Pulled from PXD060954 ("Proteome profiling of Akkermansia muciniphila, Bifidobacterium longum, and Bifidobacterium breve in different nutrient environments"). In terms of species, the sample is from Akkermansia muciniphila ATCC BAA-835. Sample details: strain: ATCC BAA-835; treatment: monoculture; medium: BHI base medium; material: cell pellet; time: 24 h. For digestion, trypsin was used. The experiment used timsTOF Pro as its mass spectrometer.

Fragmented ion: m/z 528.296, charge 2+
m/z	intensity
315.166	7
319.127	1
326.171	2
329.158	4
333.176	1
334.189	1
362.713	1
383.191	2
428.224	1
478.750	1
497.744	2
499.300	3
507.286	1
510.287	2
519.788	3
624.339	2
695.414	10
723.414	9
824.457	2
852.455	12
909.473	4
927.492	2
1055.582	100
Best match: RGDVVPVEGK
Estimated confidence: very high
PTMs: none
Chemical formula: C45H78N14O15
Monoisotopic mass: 1054.5771 Da
Cleavages seen: 6 of 9
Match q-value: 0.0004
Stretches of unproven order: R1-D3, V5-P6
Peak annotations:
315.17	y3-H2O
326.17	internal PVE
329.16	b3
333.18	y3
383.19	internal PVEG
428.22	b4
624.34	b6
695.41	a7
723.41	b7
824.46	y8-H2O
852.46	b8
909.47	b9
1055.58	precursor